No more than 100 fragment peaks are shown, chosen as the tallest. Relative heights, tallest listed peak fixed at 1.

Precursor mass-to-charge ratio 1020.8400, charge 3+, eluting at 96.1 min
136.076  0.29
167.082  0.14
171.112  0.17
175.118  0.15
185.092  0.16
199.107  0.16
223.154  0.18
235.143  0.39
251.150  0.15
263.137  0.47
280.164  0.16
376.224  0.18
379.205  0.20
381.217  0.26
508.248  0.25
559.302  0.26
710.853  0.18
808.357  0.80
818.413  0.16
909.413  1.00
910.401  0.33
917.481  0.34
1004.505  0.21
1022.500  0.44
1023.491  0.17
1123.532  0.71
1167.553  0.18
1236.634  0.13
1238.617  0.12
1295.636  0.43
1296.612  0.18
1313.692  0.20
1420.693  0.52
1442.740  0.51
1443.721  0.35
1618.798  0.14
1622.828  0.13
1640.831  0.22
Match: VYIYLQHPEGIEPTPSLTLTGQDEFGR (probable, 90%)
Elemental formula: C139H210N34O44 | Theoretical neutral mass: 3059.5240 Da | Mass error: -8.4 ppm | Protein match: Integrin subunit alpha 5 (Itga5, A0A8I6A7G7) | Position in protein: 414-440 | Protein's organism: Rattus norvegicus | Residues the ladder does not order: V1-Y2, Y4-H7, P8-I11, P13-T14, P15-S16, G21-D23, F25-G26
Peak labels: imm Y = 136.076; internal-PS-18 = 167.082; internal-GI = 171.112; y(1) = 175.118; internal-PS = 185.092; internal-PT = 199.107; a(2) = 235.143; b(2) = 263.137; b(3) = 376.224; y(3) = 379.205; y(4) = 508.248; y(13)^2+ = 710.853; y(7) = 808.357; y(8) = 909.413; b(7) = 917.481; y(9) = 1022.500; y(10) = 1123.532; y(11) = 1236.634; b(11) = 1313.692; y(13) = 1420.693; b(12) = 1442.740; b(26)^2+ = 1443.721; y(15) = 1618.798; b(14)-18 = 1622.828; b(14) = 1640.831

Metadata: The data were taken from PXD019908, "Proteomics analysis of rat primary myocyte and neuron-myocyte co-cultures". Sample: Rattus norvegicus. The sample was digested using trypsin. Spectra from Q Exactive.